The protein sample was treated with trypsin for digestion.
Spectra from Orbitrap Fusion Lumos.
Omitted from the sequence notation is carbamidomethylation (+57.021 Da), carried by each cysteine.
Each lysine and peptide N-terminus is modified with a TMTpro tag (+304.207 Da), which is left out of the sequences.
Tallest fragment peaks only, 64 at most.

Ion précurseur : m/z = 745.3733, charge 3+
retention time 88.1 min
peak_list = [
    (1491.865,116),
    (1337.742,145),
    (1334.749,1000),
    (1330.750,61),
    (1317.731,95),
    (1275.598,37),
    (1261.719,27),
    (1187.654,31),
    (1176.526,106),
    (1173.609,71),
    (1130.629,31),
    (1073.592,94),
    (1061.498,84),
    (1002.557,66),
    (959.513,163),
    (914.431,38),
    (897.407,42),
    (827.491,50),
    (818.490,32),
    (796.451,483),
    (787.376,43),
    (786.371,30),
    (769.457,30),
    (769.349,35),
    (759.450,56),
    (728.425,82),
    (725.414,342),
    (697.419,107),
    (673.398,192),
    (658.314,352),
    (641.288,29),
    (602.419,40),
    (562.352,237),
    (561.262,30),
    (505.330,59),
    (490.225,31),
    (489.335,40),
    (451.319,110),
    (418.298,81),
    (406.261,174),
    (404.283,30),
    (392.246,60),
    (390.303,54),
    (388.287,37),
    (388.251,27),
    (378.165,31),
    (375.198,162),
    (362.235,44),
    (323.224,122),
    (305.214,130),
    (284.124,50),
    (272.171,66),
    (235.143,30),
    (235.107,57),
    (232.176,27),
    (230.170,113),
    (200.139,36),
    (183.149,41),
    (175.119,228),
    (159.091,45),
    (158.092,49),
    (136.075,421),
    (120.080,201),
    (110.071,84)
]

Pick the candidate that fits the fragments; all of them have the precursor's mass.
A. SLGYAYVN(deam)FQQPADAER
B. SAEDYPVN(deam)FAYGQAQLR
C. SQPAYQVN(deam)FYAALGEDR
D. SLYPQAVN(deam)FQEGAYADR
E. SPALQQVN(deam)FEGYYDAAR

SLGYAYVN(deam)FQQPADAER, candidate A.

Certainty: very strong, 99%
Fragment assignments: {"y1": 175.119, "y3": 375.198, "y4": 490.225, "y5": 561.262, "y6": 658.314, "y7": 786.371, "y8": 914.431, "y9": 1061.498, "y10": 1176.526, "y11": 1275.598, "b1": 392.246, "b2": 505.330, "b3": 562.352, "b4": 725.414, "b5": 796.451, "b6": 959.513, "b8": 1173.609, "y1-NH3": 158.092, "y6-NH3": 641.288, "y7-NH3": 769.349, "y8-NH3": 897.407, "a4": 697.419, "internal-YA": 235.107, "internal-PAD": 284.124, "internal-YVN(deam)": 378.165, "immonium F": 120.080, "immonium Y": 136.075, "whole tag": 305.214}